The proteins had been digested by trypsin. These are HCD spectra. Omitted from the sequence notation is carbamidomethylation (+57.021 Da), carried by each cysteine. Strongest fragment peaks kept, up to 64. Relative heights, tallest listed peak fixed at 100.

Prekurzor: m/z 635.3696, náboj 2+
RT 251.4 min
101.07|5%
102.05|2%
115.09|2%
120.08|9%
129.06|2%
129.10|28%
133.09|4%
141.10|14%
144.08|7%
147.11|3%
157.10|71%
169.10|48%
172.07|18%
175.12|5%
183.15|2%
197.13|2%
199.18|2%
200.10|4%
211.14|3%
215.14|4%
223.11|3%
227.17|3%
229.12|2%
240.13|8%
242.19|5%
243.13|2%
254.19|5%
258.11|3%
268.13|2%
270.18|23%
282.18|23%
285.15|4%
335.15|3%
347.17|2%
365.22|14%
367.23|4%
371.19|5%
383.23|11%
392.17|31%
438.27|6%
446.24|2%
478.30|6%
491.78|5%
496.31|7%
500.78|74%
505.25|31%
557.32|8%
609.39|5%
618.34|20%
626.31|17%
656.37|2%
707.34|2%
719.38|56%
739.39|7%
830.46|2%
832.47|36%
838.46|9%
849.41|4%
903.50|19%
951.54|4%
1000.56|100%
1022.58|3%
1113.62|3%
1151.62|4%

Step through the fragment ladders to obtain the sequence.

Converting the precursor at m/z 635.3696 (2+) to neutral mass gives 1268.725 Da.

y ions, from the C-terminus, starting at water plus a proton (19.018):
y1 175.12: +156.10 = R
y2 335.15: +160.03 = C(+57.02)
y3 392.17: +57.02 = G
y4 505.25: +113.08 = L/I
y5 618.34: +113.09 = L/I
y6 719.38: +101.04 = T
y7 832.47: +113.09 = L/I
y8 903.50: +71.03 = A
y9 1000.56: +97.06 = P
Remaining mass between the last y ion and MH+: 269.17 = a gap that may be L/I + R (this step gives no order)

In the b series, reading runs from the N-terminus and begins at a proton (1.007):
b? 157.10: +156.09 = a gap that may be R, or G + V (this step gives no order)
b? 270.18: +113.08 = L/I
b? 367.23: +97.05 = P
b? 438.27: +71.04 = A

These singly charged ions give only part of the sequence: <gap 156.09>LPALTLLGCR. Read L as L or I.

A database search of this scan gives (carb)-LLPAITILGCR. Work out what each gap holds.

156.09 = (carb)-L (calculated 156.090)
Its calculated mass is 1268.727 Da, and the precursor gives 1268.725.

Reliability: confident, 99%
Annotated peaks: {"175.12": "y1", "335.15": "y2", "392.17": "y3", "505.25": "y4", "618.34": "y5", "719.38": "y6", "832.47": "y7", "903.50": "y8", "1000.56": "y9", "500.78": "y9^2", "557.32": "y10^2", "157.10": "b1", "270.18": "b2", "367.23": "b3", "438.27": "b4", "491.78": "y9-H2O^2", "129.10": "a1", "242.19": "a2", "141.10": "int(PA-CO)", "169.10": "int(PA)", "183.15": "int(LP-CO)", "197.13": "int(IT-H2O)", "199.18": "int(IL-CO)", "211.14": "int(LP)", "215.14": "int(IT)", "227.17": "int(IL)", "282.18": "int(LPA)", "383.23": "int(PAIT)", "496.31": "int(PAITI)", "609.39": "int(PAITIL)"}